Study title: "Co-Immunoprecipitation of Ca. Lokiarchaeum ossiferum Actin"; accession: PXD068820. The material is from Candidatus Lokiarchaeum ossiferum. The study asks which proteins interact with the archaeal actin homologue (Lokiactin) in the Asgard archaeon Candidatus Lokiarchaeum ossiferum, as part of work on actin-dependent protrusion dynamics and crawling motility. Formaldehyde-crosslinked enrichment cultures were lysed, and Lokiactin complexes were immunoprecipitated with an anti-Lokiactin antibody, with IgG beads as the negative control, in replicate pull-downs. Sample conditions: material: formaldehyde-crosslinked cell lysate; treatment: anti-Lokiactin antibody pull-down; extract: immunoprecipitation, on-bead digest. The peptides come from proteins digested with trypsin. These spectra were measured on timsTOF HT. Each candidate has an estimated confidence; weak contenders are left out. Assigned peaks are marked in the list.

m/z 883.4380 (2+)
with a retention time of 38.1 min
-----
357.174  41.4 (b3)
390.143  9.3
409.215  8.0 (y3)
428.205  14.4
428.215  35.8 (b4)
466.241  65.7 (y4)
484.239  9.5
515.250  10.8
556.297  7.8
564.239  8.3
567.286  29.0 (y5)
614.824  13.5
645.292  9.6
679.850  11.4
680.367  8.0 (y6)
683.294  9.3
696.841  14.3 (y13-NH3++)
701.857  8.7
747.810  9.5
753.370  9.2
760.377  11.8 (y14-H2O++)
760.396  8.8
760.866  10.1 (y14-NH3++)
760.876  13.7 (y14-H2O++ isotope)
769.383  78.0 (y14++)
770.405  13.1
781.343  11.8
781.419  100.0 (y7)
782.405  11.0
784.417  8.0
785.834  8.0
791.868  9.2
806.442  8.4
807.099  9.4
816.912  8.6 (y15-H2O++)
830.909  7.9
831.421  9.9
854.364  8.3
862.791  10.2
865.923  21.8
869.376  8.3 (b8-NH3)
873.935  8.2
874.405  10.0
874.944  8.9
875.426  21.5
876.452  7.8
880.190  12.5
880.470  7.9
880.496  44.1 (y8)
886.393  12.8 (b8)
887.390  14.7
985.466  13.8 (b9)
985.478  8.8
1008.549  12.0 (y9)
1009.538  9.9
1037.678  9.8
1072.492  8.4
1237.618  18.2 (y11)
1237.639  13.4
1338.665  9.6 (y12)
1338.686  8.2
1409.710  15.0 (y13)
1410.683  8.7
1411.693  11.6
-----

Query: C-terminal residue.
R (arginine).

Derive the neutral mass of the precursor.
First m/z − 1.00728, then × 2: 1764.861 Da.

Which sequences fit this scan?
DIQATDNQVTLTGYAR
Reliability: secure

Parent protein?
Uncharacterized protein (NEF87_001557, A0ABY6HP43), residues 22 to 37.

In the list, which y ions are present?
y3, y4, y5, y6, y7, y8, y9, y11, y12, y13 and y14.